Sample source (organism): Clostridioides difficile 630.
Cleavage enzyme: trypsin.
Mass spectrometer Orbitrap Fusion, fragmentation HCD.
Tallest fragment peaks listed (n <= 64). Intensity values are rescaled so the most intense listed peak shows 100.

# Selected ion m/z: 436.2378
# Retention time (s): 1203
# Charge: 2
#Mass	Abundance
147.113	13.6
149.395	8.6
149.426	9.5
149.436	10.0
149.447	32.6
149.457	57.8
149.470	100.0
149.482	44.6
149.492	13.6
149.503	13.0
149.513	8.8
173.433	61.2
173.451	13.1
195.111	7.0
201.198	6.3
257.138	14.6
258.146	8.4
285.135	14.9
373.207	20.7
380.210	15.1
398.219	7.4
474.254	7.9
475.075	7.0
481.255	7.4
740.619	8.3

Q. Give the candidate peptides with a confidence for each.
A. HFLTPEK
How sure: 95%
Not ruled out: n/a

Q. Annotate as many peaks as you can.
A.
147.113 → y(1)
257.138 → a(2)
258.146 → y(2)-H2O
285.135 → b(2)
373.207 → y(3)
380.210 → b(3)-H2O
398.219 → b(3)
474.254 → y(4)
481.255 → b(4)-H2O

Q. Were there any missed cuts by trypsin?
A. Count: 0.